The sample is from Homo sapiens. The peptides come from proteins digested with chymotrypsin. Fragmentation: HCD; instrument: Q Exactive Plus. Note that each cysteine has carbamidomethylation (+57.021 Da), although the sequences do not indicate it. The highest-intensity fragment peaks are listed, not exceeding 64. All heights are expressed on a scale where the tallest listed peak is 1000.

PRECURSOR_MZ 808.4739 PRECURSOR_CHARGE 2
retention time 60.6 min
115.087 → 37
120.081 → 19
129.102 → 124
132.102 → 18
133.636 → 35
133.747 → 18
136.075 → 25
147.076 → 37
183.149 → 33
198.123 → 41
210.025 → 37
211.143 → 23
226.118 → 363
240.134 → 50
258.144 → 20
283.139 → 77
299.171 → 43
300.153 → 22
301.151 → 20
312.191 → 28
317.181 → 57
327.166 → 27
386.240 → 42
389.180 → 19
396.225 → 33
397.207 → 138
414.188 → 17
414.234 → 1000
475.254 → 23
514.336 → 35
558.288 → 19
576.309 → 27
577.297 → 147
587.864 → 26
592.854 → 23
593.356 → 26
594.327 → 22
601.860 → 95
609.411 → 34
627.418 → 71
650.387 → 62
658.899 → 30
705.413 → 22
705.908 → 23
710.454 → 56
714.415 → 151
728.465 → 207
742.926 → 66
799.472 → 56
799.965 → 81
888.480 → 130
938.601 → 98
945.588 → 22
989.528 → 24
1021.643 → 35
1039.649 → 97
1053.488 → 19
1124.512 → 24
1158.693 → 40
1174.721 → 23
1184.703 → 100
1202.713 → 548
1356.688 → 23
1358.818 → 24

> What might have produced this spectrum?
* KEKKLTPITYPQGL - almost certain

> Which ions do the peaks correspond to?
- y4, 414.234
- b10, 1202.713
- int(PQ), 226.118
- b6, 728.465
- b12++, 714.415
- y5, 577.297
- y4-NH3, 397.207
- y8, 888.480
- b10-H2O, 1184.703
- b8, 938.601
- b9, 1039.649
- b10++, 601.860
- precursor-NH3++, 799.965
- int(PQG), 283.139
- b5, 627.418
- b13++, 742.926
- b11++, 650.387
- y3, 317.181
- b6-H2O, 710.454
- precursor-H2O++, 799.472
- b2-H2O, 240.134
- y3-H2O, 299.171
- b3, 386.240
- int(PQ-CO), 198.123
- b9-H2O, 1021.643
- b4, 514.336
- b5-H2O, 609.411
- y4-H2O, 396.225
- int(PI-CO), 183.149
- int(LTP), 312.191
- b10-H2O++ M+1, 593.356
- imm Y, 136.075
- y9, 989.528
- int(PI), 211.143
- int(PITY), 475.254
- b10-H2O++, 592.854
- a10, 1174.721
- b12-NH3++, 705.908
- b12-H2O++, 705.413
- y3-NH3, 300.153
- b2, 258.144
- int(YPQ), 389.180
- y1, 132.102